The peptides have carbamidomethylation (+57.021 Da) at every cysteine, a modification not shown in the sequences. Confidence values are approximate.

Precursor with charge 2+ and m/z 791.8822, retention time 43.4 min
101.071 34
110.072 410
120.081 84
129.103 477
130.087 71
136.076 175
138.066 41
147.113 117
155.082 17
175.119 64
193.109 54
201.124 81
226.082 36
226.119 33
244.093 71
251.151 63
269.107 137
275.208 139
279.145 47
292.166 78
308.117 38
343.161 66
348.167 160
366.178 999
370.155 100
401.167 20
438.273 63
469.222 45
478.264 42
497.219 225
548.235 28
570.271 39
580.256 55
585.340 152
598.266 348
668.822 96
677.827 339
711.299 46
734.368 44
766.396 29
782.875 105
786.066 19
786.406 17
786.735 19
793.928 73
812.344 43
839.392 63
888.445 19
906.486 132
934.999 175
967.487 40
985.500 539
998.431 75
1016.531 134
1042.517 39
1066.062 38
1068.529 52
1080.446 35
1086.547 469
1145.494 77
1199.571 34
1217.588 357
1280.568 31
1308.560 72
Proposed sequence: DIHMTPSTDFYKK [99%]
Calculated monoisotopic mass: 1581.7497 Da | Backbone bonds with an ion: 10 of 12 | Source protein: Protein transport protein Sec24A (SEC24A, O95486) | Protein positions: 663-675 | Protein's organism: Homo sapiens
Identified fragments: 110.072 = Imm-H | 120.081 = Imm-F | 129.103 = y1-H2O | 130.087 = y1-NH3 | 136.076 = Imm-Y | 147.113 = y1 | 201.124 = a2 | 251.151 = internal IH | 269.107 = internal HM | 275.208 = y2 | 292.166 = internal YK | 348.167 = b6++ | 366.178 = b3 | 370.155 = internal HMT | 401.167 = internal PSTD | 438.273 = y3 | 469.222 = a4 | 497.219 = b4 | 548.235 = internal PSTDF | 570.271 = a5 | 580.256 = b5-H2O | 585.340 = y4 | 598.266 = b5 | 668.822 = y11-H2O++ | 677.827 = y11++ | 711.299 = internal PSTDFY | 734.368 = y12++ | 782.875 = precursor-H2O++ | 888.445 = y7 | 967.487 = y8-H2O | 985.500 = y8 | 998.431 = b9 | 1068.529 = y9-H2O | 1086.547 = y9 | 1145.494 = b10 | 1199.571 = y10-H2O | 1217.588 = y10 | 1280.568 = a11 | 1308.560 = b11

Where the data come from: Sample organism: Homo sapiens. Digestion enzyme: trypsin. Note that fragmentation was by HCD.